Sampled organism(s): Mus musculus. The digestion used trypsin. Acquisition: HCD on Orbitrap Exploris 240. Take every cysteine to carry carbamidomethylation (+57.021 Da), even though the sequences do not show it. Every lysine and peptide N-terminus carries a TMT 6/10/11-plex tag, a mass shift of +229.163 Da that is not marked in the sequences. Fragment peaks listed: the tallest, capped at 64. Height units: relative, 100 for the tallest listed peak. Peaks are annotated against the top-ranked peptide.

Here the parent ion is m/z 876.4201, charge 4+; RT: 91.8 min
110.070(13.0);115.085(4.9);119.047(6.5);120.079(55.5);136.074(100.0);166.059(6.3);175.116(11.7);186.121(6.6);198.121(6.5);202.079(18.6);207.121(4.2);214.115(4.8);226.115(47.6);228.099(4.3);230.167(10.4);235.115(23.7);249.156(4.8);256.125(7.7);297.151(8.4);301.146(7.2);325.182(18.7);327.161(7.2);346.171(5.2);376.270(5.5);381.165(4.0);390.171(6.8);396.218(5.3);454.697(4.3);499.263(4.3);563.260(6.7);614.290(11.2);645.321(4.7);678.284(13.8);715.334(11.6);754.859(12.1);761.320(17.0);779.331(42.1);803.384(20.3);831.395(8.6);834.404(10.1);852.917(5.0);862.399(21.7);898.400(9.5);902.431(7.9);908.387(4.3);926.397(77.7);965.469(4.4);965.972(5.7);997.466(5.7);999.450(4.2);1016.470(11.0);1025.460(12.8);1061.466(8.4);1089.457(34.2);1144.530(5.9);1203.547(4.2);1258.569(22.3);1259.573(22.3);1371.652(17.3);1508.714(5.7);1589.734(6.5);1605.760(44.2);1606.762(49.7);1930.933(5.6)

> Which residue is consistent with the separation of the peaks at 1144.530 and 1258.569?
The gap equals 114.039 and corresponds to asparagine (N), which has a residue mass of 114.043.

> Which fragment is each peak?
175.116 is y1 +R, 645.321 is y5, 831.395 is y6 +W, 902.431 is y7 +A, 1016.470 is y8 +N, 1144.530 is y9 +Q, 1258.569 is y10 +N, 1371.652 is y11 +L, 1508.714 is y12 +H, 754.859 is y12++, 1605.760 is y13 +P, 803.384 is y13++, 852.917 is y14++ +V, 965.469 is y16++ +PQ, 563.260 is b3 +AM[+15.9949]D, 678.284 is b4 +D, 779.331 is b5 +T, 926.397 is b6 +F, 1089.457 is b7 +Y, 999.450 is y8-NH3, 499.263 is b3-CH4SO, 614.290 is b4-CH4SO, 715.334 is b5-CH4SO, 761.320 is b5-H2O, 862.399 is b6-CH4SO, 908.387 is b6-H2O, 1025.460 is b7-CH4SO, 1606.762 is b13-CH4SO, 1930.933 is b16-CH4SO, 898.400 is a6, 1061.466 is a7, 186.121 is NV-CO internal, 198.121 is PQ-CO internal, 202.079 is SN internal, 207.121 is PH-CO internal, 214.115 is NV internal, 226.115 is PQ internal, 235.115 is PH internal, 297.151 is APQ internal, 301.146 is SNV internal, 325.182 is PQV internal, 396.218 is VAPQ internal, 110.070 is Imm-H, 120.079 is Imm-F, 136.074 is Imm-Y, 230.167 is cleaved tag, 965.972 is y16++ isotope, 1259.573 is y10 isotope

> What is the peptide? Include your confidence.
AM[+15.9949]DDTFYLSNVAPQVPHLNQNAWNNLER 99%

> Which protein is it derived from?
Endonuclease G, mitochondrial (Endog, O08600), residues 151 to 178.

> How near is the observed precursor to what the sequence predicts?
The computed m/z is 876.4307; the error is therefore -12.1 ppm.

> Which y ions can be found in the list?
y1, y5, y6, y7, y8, y9, y10, y11, y12, y13, y14 and y16.

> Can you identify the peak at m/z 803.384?
m/z 803.384 corresponds to y13++, i.e. the last 13 residues (PHLNQNAWNNLER), charge 2+.